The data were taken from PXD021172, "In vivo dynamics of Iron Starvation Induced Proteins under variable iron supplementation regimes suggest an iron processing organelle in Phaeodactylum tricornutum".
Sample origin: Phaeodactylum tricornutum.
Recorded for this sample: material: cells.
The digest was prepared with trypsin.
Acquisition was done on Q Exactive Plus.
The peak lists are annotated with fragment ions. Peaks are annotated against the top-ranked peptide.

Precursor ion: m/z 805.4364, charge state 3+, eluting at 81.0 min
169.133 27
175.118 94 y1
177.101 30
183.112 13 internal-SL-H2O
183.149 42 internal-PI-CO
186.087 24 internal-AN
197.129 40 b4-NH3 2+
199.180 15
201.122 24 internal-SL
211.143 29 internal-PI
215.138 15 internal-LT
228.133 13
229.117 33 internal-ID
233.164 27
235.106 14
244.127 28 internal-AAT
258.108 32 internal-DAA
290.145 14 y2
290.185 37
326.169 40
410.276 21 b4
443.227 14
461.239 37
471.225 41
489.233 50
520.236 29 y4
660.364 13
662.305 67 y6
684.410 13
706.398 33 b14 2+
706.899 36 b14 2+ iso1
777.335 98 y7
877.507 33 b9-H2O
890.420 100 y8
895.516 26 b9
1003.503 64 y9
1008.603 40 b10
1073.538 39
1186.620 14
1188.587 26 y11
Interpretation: KPIAPSLTSIFANALIDAATEDR [very strong, 99%]
Bonds covered: 11 of 22
Protein: 1-deoxy-D-xylulose-5-phosphate synthase (DXS, B7S452)
Location: 375-397
Taxon: Phaeodactylum tricornutum
Measured neutral mass: 2413.287 Da